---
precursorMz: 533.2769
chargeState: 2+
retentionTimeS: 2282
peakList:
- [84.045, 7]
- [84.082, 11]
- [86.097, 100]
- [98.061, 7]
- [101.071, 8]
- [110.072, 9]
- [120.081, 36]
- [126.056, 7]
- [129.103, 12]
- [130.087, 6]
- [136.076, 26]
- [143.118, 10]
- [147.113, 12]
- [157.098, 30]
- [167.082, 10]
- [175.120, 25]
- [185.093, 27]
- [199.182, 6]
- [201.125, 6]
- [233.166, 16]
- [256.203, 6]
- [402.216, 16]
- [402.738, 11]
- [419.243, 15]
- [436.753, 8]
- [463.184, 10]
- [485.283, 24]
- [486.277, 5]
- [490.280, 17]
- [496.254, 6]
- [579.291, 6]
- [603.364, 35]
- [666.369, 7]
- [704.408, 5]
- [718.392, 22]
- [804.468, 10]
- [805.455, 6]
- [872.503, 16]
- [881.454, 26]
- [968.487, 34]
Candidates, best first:
  PSYDLAPFR, confident
Chemical formula: C50H72N12O14
Theoretical neutral mass: 1064.5291 Da
Error: +9.5 ppm
Intensity explained: 66%
Backbone bonds with an ion: 7 of 8
Protein: Peroxisomal sarcosine oxidase (PIPOX, Q9P0Z9)
Position in protein: 370-378
Species: Homo sapiens
Neutral mass: 1064.539 Da
Residues the ladder does not order: P7-F8
Peak annotations: 175.120 = y1; 419.243 = y3; 490.280 = y4; 603.364 = y5; 718.392 = y6; 881.454 = y7; 968.487 = y8; 185.093 = b2; 463.184 = b4; 402.216 = y3-NH3; 167.082 = b2-H2O; 157.098 = a2; 86.097 = immonium L/I; 120.081 = immonium F; 136.076 = immonium Y

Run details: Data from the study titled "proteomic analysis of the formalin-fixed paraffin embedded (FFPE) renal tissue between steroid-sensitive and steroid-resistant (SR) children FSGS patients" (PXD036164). Species sampled: Homo sapiens. Pediatric focal segmental glomerulosclerosis patients were compared by steroid response to find proteins and pathways linked to steroid resistance. Formalin-fixed paraffin-embedded renal biopsies from steroid-sensitive and steroid-resistant patients were profiled by label-free LC-MS/MS proteomics. Conditions of this sample: material: kidney biopsy, formalin-fixed paraffin-embedded; clinical group: focal segmental glomerulosclerosis (children). The enzyme used for digestion was trypsin. Acquisition details: instrument Q Exactive HF, fragmentation HCD.